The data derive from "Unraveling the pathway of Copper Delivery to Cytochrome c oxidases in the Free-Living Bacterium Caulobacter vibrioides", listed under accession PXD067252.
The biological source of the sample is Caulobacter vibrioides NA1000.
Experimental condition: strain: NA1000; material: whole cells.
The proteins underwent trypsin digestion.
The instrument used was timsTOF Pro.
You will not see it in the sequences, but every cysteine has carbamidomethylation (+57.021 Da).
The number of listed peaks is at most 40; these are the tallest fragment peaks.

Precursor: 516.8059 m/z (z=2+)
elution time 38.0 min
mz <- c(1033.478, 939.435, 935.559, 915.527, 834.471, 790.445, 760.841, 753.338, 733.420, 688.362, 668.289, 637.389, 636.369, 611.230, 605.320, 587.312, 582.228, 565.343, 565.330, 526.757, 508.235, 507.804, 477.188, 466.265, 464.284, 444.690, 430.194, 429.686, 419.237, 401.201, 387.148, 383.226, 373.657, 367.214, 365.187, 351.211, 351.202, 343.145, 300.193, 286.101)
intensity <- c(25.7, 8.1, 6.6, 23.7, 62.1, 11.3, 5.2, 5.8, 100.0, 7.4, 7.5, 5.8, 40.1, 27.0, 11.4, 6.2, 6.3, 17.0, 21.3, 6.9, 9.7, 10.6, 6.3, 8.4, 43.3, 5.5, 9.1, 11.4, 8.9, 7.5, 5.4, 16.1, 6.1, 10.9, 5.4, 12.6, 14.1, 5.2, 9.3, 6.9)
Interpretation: VVTPATLFGK (prob. 99%)
Theoretical neutral mass: 1031.6015 Da; Backbone bonds with an ion: 6 of 9; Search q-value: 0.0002; From protein: GTPase HflX (hflX, A0A0H3C7H6); Position in protein: 66-75; Protein's organism: Caulobacter vibrioides
Identified fragments: {"351.202": "y3", "464.284": "y4", "565.330": "y5", "636.369": "y6", "733.420": "y7", "367.214": "y7(2+)", "834.471": "y8", "300.193": "b3", "915.527": "y9-H2O", "507.804": "prec-H2O(2+)", "383.226": "internal-PATL", "587.312": "internal-PATLFG"}